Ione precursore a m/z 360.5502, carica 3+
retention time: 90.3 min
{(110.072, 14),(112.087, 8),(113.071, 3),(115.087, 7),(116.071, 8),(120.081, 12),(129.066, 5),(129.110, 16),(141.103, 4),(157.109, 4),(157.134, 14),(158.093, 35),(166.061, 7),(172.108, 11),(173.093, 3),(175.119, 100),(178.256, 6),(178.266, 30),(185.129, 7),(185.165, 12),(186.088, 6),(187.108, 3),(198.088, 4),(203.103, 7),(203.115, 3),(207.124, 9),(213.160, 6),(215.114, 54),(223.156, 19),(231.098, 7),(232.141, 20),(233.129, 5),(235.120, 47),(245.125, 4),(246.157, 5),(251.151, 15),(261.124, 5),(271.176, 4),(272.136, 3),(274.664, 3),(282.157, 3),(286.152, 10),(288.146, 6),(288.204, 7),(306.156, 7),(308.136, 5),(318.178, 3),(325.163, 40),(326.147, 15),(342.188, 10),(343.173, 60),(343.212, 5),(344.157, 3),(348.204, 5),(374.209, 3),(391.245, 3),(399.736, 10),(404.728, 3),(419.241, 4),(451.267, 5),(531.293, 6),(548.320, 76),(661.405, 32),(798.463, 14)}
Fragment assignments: immonium H at 110.072, immonium R-NH3 at 112.087, y1-H2O at 157.109, a2 at 157.134, y1-NH3 at 158.093, y1 at 175.119, b2 at 185.129, y2-NH3 at 271.176, y4²⁺ at 274.664, y2 at 288.204, int. APH at 306.156, int. PHL at 348.204, int. LPY at 374.209, a4 at 391.245, y6²⁺ at 399.736, b4 at 419.241, y3 at 451.267, y4-NH3 at 531.293, y4 at 548.320, y5 at 661.405, y6 at 798.463
Best hit: IAPHLPYLR (firm)
Monoisotopic mass: 1078.6287 Da | Precursor error: +0.0 ppm | Share of listed intensity explained: 41% | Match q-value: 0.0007 | Protein: Two-component response regulator protein (tcrX, Q2K547) | Location: 7-15 | Order not shown by the fragments: I1-A2

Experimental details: organism=Rhizobium etli CFN 42. Sample conditions: strain: CFN42; material: free-living cells; setting: free-living culture; time: 6 h growth; medium: minimal medium with ammonium chloride and succinate. Digestion enzyme: trypsin. The instrument in this experiment was LTQ; ions were fragmented by HCD.